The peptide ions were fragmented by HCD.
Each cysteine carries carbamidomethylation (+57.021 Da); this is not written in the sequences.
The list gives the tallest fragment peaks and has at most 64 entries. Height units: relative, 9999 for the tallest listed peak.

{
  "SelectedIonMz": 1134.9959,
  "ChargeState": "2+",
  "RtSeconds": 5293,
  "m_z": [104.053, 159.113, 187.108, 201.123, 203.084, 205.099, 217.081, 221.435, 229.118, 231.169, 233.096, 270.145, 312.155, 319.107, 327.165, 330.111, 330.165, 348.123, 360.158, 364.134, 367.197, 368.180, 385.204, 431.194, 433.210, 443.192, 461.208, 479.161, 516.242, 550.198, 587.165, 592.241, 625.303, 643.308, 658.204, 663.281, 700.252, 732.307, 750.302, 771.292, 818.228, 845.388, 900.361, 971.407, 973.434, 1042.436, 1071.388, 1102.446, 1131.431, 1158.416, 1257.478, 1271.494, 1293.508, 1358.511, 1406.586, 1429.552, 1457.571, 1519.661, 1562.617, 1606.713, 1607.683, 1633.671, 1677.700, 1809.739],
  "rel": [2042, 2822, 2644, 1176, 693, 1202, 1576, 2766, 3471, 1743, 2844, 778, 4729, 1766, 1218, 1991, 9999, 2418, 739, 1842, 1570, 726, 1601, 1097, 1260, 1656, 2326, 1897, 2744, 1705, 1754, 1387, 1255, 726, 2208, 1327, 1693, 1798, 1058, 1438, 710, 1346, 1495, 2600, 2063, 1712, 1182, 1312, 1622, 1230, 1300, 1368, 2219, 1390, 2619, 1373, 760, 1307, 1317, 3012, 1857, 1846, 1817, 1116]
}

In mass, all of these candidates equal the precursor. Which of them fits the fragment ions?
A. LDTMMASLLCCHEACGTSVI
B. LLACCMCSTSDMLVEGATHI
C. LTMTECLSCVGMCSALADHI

Candidate A. Matching b and y ions: 14 for A, 0 for B and 0 for C.

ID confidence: very high, 99%
Marked peaks: 231.169 [y2]; 973.434 [y9]; 1293.508 [y11]; 1406.586 [y12]; 1519.661 [y13]; 1606.713 [y14]; 229.118 [b2]; 330.165 [b3]; 461.208 [b4]; 592.241 [b5]; 663.281 [b6]; 750.302 [b7]; 1562.617 [b13]; 1633.671 [b14]; 312.155 [b3-H2O]; 443.192 [b4-H2O]; 732.307 [b7-H2O]; 845.388 [b8-H2O]; 201.123 [a2]; 433.210 [a4]; 159.113 [internal SV-CO]; 187.108 [internal SV]; 203.084 [internal MA]; 205.099 [internal TM-CO]; 217.081 [internal DT]; 233.096 [internal TM]; 319.107 [internal CGT]; 330.111 [internal DTM-H2O]; 348.123 [internal DTM]; 364.134 [internal TMM]; 479.161 [internal DTMM]; 587.165 [internal CCHE]; 104.053 [imm. M]